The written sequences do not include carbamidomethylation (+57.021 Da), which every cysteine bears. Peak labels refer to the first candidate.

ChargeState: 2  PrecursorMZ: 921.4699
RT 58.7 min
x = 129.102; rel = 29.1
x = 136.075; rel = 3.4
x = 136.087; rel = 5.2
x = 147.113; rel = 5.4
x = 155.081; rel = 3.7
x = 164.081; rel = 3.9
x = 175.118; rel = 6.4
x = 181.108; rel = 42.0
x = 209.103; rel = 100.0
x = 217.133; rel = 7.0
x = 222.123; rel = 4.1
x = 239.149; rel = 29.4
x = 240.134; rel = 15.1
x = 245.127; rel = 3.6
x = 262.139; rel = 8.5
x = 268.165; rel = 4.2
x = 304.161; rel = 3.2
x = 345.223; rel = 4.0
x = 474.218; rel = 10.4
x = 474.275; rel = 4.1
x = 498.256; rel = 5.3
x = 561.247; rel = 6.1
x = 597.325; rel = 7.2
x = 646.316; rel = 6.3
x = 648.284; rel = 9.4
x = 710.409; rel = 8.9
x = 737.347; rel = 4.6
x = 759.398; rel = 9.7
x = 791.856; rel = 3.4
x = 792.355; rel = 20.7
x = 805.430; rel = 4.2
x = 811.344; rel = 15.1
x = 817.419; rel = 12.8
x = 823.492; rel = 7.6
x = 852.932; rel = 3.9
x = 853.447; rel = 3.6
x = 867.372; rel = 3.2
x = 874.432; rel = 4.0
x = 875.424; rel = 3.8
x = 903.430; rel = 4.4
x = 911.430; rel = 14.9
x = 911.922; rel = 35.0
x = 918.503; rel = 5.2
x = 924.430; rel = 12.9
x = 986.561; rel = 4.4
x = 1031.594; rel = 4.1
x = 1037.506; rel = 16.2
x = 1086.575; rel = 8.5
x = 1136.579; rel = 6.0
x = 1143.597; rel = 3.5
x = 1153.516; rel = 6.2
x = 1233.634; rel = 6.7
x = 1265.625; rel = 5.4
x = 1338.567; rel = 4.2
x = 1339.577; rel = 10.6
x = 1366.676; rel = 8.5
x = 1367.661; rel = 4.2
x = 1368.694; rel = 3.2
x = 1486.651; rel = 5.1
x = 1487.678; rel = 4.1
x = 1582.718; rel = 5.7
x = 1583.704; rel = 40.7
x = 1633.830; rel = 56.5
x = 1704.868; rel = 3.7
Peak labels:
* 209.103 = b2
* 1633.830 = y15
* 181.108 = a2
* 129.102 = y1-H2O
* 1037.506 = y9
* 811.344 = y7
* 924.430 = y8
* 817.419 = y15 2+
* 474.218 = y4
* 648.284 = y6
* 1366.676 = y12
* 262.139 = y2
* 597.325 = int. PGLTEV
* 561.247 = y5
* 1136.579 = y10
* 147.113 = y1
* 1265.625 = y11
* 498.256 = int. PGLTE
* 918.503 = b9
* 805.430 = b8
* 268.165 = int. PGL
* 1031.594 = b10
* 852.932 = y16 2+
* 155.081 = int. PG
* 1704.868 = y16
* 136.075 = imm. Y
ID: HAPGLTEVIIYSSPDDK
How sure: almost certain, 99%
Could also be: none in contention
Elemental formula: C82H128N20O28; Calculated monoisotopic mass: 1840.9207 Da; Precursor mass error: +2.5 ppm; Backbone bonds with an ion: 13 of 16; Neutral mass: 1840.925 Da

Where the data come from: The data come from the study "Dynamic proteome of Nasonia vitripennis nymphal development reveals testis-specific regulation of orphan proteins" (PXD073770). Origin (species): Nasonia vitripennis. enzyme=trypsin. The mass spectrometer used for acquisition was Q Exactive HF.